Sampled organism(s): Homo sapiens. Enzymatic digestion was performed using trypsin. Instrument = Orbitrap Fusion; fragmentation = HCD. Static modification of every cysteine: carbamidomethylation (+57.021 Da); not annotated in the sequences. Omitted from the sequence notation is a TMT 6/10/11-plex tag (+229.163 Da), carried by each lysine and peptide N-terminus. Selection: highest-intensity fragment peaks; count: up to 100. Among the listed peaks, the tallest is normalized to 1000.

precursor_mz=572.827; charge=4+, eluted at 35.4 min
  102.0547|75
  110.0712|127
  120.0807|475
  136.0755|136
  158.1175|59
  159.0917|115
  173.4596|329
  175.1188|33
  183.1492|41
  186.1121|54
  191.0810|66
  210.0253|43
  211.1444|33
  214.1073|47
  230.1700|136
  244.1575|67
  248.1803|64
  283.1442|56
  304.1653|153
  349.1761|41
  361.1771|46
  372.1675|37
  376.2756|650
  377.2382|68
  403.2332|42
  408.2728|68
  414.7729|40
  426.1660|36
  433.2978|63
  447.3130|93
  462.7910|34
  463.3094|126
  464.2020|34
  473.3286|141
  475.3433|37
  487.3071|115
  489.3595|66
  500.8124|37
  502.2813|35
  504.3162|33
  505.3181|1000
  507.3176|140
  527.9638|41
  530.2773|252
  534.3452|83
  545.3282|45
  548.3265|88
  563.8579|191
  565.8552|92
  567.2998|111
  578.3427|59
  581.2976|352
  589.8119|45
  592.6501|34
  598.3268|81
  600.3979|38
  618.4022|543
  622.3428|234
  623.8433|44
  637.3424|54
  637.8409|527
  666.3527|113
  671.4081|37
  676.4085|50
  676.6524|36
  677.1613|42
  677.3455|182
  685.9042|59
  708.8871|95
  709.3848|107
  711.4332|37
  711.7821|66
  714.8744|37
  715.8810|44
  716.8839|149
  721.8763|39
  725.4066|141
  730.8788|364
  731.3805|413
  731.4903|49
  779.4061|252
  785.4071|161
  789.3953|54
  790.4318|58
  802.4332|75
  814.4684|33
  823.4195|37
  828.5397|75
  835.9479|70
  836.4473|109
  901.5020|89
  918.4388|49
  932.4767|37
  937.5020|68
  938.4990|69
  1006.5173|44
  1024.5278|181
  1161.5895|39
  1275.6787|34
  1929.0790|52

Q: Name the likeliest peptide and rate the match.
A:
1. GNEFLFSHLWPLIEK, probability 99%

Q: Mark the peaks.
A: 376.2756 = y1; 505.3181 = y2; 618.4022 = y3; 731.4903 = y4; 828.5397 = y5; 414.7729 = y5++; 530.2773 = b3; 677.3455 = b4; 790.4318 = b5; 937.5020 = b6; 1024.5278 = b7; 1161.5895 = b8; 581.2976 = b8++; 637.8409 = b9++; 730.8788 = b10++; 779.4061 = b11++; 835.9479 = b12++; 487.3071 = y2-H2O; 244.1575 = y2-H2O++; 600.3979 = y3-H2O; 1006.5173 = b7-H2O; 721.8763 = b10-H2O++; 502.2813 = a3; 183.1492 = int. PL-CO; 211.1444 = int. PL; 372.1675 = int. FSH; 102.0547 = immonium E; 110.0712 = immonium H; 120.0807 = immonium F; 159.0917 = immonium W; 230.1700 = cleaved tag; 731.3805 = b10++ isotope; 836.4473 = b12++ isotope; 938.4990 = b6 isotope

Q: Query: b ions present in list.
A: b3, b4, b5, b6, b7, b8, b9, b10, b11 and b12.